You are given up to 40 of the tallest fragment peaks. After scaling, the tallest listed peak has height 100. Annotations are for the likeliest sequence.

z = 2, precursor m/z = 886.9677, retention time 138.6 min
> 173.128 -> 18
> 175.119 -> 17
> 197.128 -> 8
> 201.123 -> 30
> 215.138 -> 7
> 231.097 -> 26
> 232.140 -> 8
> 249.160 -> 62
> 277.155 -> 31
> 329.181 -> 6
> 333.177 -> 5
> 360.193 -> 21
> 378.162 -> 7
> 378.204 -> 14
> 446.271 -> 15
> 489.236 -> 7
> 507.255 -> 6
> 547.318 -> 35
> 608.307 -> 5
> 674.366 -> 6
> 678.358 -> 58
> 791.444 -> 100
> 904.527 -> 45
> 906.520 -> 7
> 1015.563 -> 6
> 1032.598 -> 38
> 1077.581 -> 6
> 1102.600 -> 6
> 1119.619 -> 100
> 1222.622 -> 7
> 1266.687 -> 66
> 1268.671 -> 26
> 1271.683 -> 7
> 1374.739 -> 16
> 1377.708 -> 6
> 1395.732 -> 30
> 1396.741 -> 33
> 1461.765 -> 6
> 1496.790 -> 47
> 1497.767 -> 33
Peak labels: y1 = 175.119 | y2 = 232.140 | y4 = 446.271 | y5 = 547.318 | y6 = 678.358 | y7 = 791.444 | y8 = 904.527 | y9 = 1032.598 | y10 = 1119.619 | y11 = 1266.687 | y12 = 1395.732 | y13 = 1496.790 | b2 = 277.155 | b3 = 378.204 | y9-NH3 = 1015.563 | y10-NH3 = 1102.600 | y12-H2O = 1377.708 | b3-H2O = 360.193 | b4-H2O = 489.236 | a2 = 249.160 | internal LT-H2O = 197.128 | internal LT = 215.138 | internal TE = 231.097 | internal SQI = 329.181 | y12 isotope = 1396.741
Possible sequences:
1. YLTEFSQILMTTLGR, 99%
Modifications: none
Calculated mass: 1771.9179 Da
Share of listed intensity explained: 81%
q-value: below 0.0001
Source protein: Exonuclease (B9G79_03680, A0A1Z3ND36)
Protein positions: 862-876
Taxon: Bdellovibrio bacteriovorus

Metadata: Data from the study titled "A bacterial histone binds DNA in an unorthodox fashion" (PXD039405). Sample conditions: organism: Bdellovibrio bacteriovorus; material: cells; extract: whole cell extract; method: Q Exactive, HCD, 120 min gradient. Proteins were digested with trypsin. Precursors were fragmented using HCD.